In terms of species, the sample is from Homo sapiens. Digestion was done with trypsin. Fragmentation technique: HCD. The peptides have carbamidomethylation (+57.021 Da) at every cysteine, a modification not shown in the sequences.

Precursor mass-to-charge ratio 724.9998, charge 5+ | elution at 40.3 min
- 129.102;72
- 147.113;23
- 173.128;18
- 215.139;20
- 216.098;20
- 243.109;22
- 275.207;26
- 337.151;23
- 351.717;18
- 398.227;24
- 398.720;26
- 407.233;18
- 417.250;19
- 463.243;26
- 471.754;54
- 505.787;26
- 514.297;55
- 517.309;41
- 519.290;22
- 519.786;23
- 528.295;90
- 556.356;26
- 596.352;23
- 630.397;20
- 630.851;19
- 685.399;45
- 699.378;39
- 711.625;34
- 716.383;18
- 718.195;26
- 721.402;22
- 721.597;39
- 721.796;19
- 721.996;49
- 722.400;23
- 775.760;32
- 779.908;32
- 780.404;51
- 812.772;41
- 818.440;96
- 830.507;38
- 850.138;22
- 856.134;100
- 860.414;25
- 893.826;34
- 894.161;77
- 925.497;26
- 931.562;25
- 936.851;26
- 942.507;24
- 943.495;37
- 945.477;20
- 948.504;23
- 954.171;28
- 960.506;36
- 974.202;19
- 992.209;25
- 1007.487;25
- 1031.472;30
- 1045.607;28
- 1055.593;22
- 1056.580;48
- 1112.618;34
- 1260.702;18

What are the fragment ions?
856.134: y_22+++
818.440: y_21+++
528.295: b_9++
894.161: y_23+++ isotope
129.102: y_1-H2O
514.297: y_9-H2O++
471.754: b_8++
721.996: prec-NH3^5 2nd isotope
685.399: b_6
517.309: y_4
721.597: prec-NH3^5
699.378: y_12++
830.507: y_7
893.826: y_23+++
1112.618: b_19++
1045.607: y_9
398.720: b_7-NH3++
275.207: y_2
556.356: b_5
463.243: b_8-NH3++
936.851: y_24+++
931.562: y_8
398.227: b_7-H2O++
942.507: b_8
519.786: b_9-NH3++
147.113: y_1
721.402: prec-H2O^5
243.109: internal-QN
1055.593: b_9
519.290: b_9-H2O++
630.397: y_5
216.098: internal-SQ
630.851: y_11++
721.796: prec-NH3^5 isotope
1260.702: y_11
407.233: b_7++

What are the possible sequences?
  SRKLAEQELIETSERVQLLHSQNTSLINQKK - 99%

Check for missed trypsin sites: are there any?
The chain stayed uncut after R2, K3, R15 and K30, which makes 4.

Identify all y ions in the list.
y1, y2, y4, y5, y7, y8, y9, y11, y12, y21, y22, y23 and y24.